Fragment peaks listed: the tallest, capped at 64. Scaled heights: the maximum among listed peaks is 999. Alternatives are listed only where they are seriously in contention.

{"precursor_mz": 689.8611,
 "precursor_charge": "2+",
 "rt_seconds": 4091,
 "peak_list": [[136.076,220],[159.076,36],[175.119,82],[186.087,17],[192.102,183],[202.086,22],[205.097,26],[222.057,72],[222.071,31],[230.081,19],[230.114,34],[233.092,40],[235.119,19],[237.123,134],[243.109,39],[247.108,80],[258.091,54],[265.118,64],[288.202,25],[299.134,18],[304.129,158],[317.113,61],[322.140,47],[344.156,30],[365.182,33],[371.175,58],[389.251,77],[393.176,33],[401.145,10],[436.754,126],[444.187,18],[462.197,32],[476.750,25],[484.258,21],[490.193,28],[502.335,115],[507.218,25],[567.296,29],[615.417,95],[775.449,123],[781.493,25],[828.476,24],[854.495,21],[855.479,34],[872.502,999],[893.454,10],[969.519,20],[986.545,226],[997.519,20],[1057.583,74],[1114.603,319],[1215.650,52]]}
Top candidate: YTGANPC[+57.0215]ILTIR
Estimated probability: 99%
Close rivals: n/a
Chemical formula: C60H99N17O18S | Intensity explained: 84% | Bonds covered: 11 of 11 | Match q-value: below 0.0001 | Protein match: Electron transfer flavoprotein subunit alpha (KK1_001524, A0A151SKL5) | Residues: 198-209 | Neutral mass: 1377.708 Da | Order not shown by the fragments: none
Assigned peaks: 872.50 = y7 | 1114.60 = y10 | 986.55 = y8 | 136.08 = imm. Y | 304.13 = b3-H2O | 237.12 = a2 | 436.75 = y7^2+ | 775.45 = y6 | 502.34 = y4 | 615.42 = y5 | 175.12 = y1 | 247.11 = b2-H2O | 389.25 = y3 | 1057.58 = y9 | 265.12 = b2 | 371.18 = int PC[+57.0215]I | 258.09 = int PC[+57.0215] | 1215.65 = y11 | 322.14 = b3 | 243.11 = int GAN | 159.08 = int TG | 230.11 = int TGA | 855.48 = y7-NH3 | 393.18 = b4 | 365.18 = a4 | 344.16 = int TGAN | 490.19 = b5-NH3 | 507.22 = b5 | 288.20 = y2 | 484.26 = int PC[+57.0215]IL | 854.50 = y7-H2O | 969.52 = y8-NH3 | 186.09 = int AN

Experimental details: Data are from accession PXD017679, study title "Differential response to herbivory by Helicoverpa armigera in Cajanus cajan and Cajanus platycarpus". Sample species: Cajanus cajan. Conditions of this sample: material: leaf. Proteolytic enzyme: trypsin. Instrument = Q Exactive HF.